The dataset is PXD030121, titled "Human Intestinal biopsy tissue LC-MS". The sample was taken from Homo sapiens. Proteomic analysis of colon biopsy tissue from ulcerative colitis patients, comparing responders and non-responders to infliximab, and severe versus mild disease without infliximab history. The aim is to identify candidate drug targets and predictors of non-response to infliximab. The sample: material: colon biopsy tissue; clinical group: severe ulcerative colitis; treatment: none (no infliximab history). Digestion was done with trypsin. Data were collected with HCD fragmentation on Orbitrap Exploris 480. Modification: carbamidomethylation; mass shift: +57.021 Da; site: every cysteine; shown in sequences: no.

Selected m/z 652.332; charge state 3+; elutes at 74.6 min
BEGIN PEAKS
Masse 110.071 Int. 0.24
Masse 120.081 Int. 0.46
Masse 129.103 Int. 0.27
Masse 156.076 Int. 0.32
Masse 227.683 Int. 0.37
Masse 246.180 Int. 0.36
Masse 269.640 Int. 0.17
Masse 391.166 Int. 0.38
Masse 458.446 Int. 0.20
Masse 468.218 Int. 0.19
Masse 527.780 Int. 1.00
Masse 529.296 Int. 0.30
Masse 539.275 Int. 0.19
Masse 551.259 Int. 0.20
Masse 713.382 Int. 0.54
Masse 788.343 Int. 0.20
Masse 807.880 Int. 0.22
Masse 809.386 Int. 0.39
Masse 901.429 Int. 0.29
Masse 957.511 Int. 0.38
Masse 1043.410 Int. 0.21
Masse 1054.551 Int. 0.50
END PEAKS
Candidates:
1. AGVDYAPNLPPFPSPADVK (confidence 90%)
PTMs: none; Formula: C91H135N21O27; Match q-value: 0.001; Protein: Tensin-3 (TNS3, Q68CZ2); Residues: 798-816; Neutral mass: 1953.974 Da; Order not fixed by the main ion series: A1-N8, P11-F12, P13-S14, P15-D17, V18-K19
Interpreted peaks: 527.780 -> y10++, 713.382 -> y7, 1054.551 -> y10, 120.081 -> Imm-F, 957.511 -> y9, 246.180 -> y2, 529.296 -> y5, 901.429 -> b9, 129.103 -> y1-H2O, 788.343 -> b8